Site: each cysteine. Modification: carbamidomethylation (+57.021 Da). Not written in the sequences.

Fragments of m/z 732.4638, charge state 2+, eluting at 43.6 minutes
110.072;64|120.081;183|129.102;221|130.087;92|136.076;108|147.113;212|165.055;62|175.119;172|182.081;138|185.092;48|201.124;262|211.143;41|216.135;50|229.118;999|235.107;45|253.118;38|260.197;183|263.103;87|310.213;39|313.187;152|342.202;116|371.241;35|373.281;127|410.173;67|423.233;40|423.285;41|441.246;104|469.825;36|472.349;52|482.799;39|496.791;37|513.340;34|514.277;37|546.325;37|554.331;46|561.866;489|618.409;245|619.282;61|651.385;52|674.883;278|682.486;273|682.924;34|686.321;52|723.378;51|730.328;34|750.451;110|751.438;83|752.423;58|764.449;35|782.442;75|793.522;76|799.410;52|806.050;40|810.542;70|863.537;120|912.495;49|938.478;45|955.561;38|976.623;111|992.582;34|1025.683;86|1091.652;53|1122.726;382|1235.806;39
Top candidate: VELPSKQPIVLLK
Assignment confidence: very strong, 99%
Mods: none
Theoretical neutral mass: 1462.9123 Da
Matched intensity: 65%
Bonds covered: 11 of 12
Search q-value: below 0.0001
Protein: BFN domain-containing protein (FRAAL2273, Q0RNG6)
Position in protein: 11-23
Measured neutral mass: 1462.913 Da
Order taken from the database: P8-I9
Ion assignments:
129.102  y1-18
130.087  y1-17
147.113  y1
185.092  internal-PS
201.124  a2
211.143  internal-LP
216.135  internal-SK
229.118  b2
260.197  y2
310.213  internal-PIV
313.187  internal-PSK
342.202  b3
373.281  y3
441.246  internal-PSKQ
469.825  y8(2+)
472.349  y4
496.791  b9(2+)
513.340  y9(2+)
546.325  b10(2+)
561.866  y10(2+)
618.409  y11(2+)
651.385  internal-PSKQPI
682.486  y6
682.924  y12(2+)
782.442  b7
793.522  y7-17
810.542  y7
992.582  b9
1091.652  b10
1122.726  y10
1235.806  y11

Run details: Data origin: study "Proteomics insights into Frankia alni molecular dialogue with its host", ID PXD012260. Species of origin: Frankia alni ACN14a. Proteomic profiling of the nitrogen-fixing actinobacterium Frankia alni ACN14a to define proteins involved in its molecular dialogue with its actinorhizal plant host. Sample conditions: strain: ACN14a. Proteolysis: trypsin. Spectra were acquired on Q Exactive.